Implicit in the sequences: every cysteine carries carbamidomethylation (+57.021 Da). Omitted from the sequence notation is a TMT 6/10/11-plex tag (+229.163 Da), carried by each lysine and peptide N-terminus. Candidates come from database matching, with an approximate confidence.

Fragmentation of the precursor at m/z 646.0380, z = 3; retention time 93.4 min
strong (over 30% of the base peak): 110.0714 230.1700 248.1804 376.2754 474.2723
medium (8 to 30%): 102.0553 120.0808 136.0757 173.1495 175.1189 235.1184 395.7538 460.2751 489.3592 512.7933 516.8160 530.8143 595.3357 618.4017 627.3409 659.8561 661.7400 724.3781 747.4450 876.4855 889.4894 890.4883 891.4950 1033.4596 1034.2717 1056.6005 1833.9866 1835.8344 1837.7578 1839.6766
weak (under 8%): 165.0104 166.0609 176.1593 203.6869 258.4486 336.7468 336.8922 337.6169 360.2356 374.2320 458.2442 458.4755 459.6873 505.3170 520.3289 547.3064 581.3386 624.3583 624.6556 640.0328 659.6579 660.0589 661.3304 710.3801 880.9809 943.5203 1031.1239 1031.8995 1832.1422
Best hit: KCAELEEELK
Probability: 0.99
PTMs: only the fixed ones
Formula: C76[13C]12H149N16[15N]3O26S
Theoretical neutral mass: 1935.0955 Da
Share of listed intensity explained: 39%
Backbone bonds with an ion: 7 of 9
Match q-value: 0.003
Protein: Tropomyosin alpha-1 chain (Tpm1, P58771)
Location: 189-198
Measured neutral mass: 1935.092 Da
Order taken from the database: K1-C2, A3-E4
Peak assignments: [(102.06, "immonium E"), (230.17, "intact tag"), (374.23, "b2^2"), (376.28, "y1"), (474.27, "b4^2"), (489.36, "y2"), (530.81, "b5^2"), (595.34, "b6^2"), (618.40, "y3"), (640.03, "precursor-H2O^3"), (659.86, "b7^2"), (724.38, "b8^2"), (876.49, "y5")]

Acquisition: The sample originates from Mus musculus. Conditions of this sample: material: primary lung fibroblasts; tmt channels: control, hypoosmotic, hyperosmotic, low temperature, high temperature (duplicates) mixed in one run. Cleavage enzyme: trypsin. Instrument: Q Exactive (fragmentation by HCD).